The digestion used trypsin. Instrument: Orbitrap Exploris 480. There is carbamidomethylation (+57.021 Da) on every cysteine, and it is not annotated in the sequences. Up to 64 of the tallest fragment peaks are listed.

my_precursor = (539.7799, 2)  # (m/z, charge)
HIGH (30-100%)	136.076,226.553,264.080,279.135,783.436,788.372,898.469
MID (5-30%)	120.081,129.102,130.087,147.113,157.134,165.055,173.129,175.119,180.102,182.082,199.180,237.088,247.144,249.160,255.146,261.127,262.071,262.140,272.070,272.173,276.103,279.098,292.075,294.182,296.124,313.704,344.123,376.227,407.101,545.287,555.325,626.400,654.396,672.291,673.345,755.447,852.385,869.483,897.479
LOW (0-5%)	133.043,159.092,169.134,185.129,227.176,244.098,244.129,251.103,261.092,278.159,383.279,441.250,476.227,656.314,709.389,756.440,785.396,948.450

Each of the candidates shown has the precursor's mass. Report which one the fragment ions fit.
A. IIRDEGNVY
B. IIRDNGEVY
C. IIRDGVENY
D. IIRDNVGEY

Option C.

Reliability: confident, 99%
Matched peaks: 136.08 = immonium Y; 182.08 = y1; 199.18 = a2; 227.18 = b2; 279.10 = y2-NH3; 296.12 = y2; 383.28 = b3; 555.33 = b5; 626.40 = a6; 654.40 = b6; 755.45 = a7; 783.44 = b7; 852.39 = y7; 869.48 = a8; 897.48 = b8; 948.45 = y8-NH3